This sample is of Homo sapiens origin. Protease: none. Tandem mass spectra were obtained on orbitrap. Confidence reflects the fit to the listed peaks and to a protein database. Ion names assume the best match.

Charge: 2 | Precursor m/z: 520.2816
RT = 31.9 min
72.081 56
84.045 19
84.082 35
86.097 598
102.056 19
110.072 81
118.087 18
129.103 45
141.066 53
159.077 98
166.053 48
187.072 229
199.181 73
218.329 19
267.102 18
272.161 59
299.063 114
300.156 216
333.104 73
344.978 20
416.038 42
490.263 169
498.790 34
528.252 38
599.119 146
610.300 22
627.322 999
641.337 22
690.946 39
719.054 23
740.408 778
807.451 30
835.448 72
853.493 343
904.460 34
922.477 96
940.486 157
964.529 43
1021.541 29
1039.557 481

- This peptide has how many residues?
  Its length is 9 residues.

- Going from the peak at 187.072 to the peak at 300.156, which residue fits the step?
  With a residue mass of 113.084, leucine or isoleucine (L/I) matches the gap of 113.084.

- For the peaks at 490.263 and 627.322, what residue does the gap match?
  Difference 137.059, in line with histidine (H) (residue mass 137.059).

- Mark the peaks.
  y1 118.087 | y4 490.263 | y5 627.322 | y6 740.408 | y7 853.493 | b2 187.072 | b3 300.156 | b7 835.448 | b8 922.477 | y5-NH3 610.300 | y8-H2O 964.529 | b8-H2O 904.460 | a2 159.077 | a3 272.161 | a7 807.451 | prec 1039.557 | imm(V) 72.081 | imm(E-H2O) 84.045 | imm(L/I) 86.097 | imm(E) 102.056 | imm(H) 110.072

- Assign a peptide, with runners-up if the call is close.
  GEIIHRESV, near certain